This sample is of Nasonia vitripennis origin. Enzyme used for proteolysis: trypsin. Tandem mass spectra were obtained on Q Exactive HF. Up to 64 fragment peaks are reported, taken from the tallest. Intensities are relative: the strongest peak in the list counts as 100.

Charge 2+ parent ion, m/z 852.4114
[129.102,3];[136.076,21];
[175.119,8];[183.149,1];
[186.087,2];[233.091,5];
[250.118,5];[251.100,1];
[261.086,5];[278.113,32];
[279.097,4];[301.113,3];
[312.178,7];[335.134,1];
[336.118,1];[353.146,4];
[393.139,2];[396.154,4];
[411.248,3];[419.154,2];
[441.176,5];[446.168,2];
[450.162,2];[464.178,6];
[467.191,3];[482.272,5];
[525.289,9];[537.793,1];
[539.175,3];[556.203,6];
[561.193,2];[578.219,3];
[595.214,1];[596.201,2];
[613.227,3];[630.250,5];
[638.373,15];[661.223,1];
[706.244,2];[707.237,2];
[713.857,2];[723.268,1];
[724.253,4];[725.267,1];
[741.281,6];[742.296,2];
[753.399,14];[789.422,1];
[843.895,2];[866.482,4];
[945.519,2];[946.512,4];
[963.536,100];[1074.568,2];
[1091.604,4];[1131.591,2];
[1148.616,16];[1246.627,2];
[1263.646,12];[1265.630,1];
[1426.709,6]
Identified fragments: 175.119 = y_1+ +R; 312.178 = y_2+ +H; 411.248 = y_3+ +V; 525.289 = y_4+ +N; 638.373 = y_5+ +I; 753.399 = y_6+ +D; 866.482 = y_7+ +I; 963.536 = y_8+ +P; 482.272 = y_8++; 1091.604 = y_9+ +Q; 1148.616 = y_10+ +G; 1263.646 = y_11+ +D; 1426.709 = y_12+ +Y; 713.857 = y_12++; 278.113 = b_2+ +YN; 441.176 = b_3+ +Y; 556.203 = b_4+ +D; 613.227 = b_5+ +G; 741.281 = b_6+ +Q; 945.519 = y_8-H2O+; 946.512 = y_8-NH3+; 1074.568 = y_9-NH3+; 537.793 = y_9-NH3++; 1131.591 = y_10-NH3+; 1246.627 = y_11-NH3+; 261.086 = b_2-NH3+; 539.175 = b_4-NH3+; 595.214 = b_5-H2O+; 596.201 = b_5-NH3+; 723.268 = b_6-H2O+; 724.253 = b_6-NH3+; 250.118 = a_2+; 843.895 = p-NH3++; 186.087 = internal GQ; 251.100 = internal YD-CO; 279.097 = internal YD; 301.113 = internal DGQ; 336.118 = internal YDG; 393.139 = internal NYD; 450.162 = internal NYDG; 464.178 = internal YDGQ; 136.076 = Y immonium
Potential peptides:
#1 YNYDGQPIDINVHR	99%
Modified residues: none
Molecular formula: C75H110N22O24
Calculated mass: 1702.8063 Da
Share of listed intensity explained: 87%
Cleavages seen: 12 of 13
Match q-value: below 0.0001
Precursor neutral mass: 1702.808 Da
Stretches of unproven order: Y1-N2